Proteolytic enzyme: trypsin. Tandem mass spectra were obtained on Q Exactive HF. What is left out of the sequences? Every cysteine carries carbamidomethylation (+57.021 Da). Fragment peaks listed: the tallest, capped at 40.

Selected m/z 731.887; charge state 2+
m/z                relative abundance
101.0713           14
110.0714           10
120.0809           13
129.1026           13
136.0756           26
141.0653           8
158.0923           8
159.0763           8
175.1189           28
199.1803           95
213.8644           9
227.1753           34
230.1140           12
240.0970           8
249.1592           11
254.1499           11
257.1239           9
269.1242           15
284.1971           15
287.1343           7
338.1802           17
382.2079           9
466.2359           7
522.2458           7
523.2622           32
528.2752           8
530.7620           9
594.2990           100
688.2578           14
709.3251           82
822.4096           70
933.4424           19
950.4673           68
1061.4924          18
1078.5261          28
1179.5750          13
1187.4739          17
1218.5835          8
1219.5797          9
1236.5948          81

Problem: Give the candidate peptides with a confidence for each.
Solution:
* ILGTQQLDAGQYR: 0.99

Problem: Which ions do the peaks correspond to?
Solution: {"175.1189": "y1", "338.1802": "y2", "466.2359": "y3", "523.2622": "y4", "594.2990": "y5", "709.3251": "y6", "822.4096": "y7", "950.4673": "y8", "1078.5261": "y9", "1179.5750": "y10", "1236.5948": "y11", "227.1753": "b2", "284.1971": "b3", "158.0923": "y1-NH3", "933.4424": "y8-NH3", "1061.4924": "y9-NH3", "530.7620": "y9-H2O 2+", "1218.5835": "y11-H2O", "1219.5797": "y11-NH3", "199.1803": "a2", "141.0653": "GT-H2O internal", "159.0763": "GT internal", "230.1140": "TQ internal", "257.1239": "QQ internal", "269.1242": "GTQ-H2O internal", "287.1343": "GTQ internal", "101.0713": "immonium Q", "136.0756": "immonium Y"}

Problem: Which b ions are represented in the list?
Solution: b2 and b3.

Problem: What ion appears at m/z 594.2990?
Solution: The m/z 594.2990 peak is y5, meaning the last 5 residues (AGQYR), charge 1+.

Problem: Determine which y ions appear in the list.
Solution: y1, y2, y3, y4, y5, y6, y7, y8, y9, y10 and y11.

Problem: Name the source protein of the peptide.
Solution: Ig-like domain-containing protein (DPMN_144864, A0A9D4F2V6), residues 178 to 190.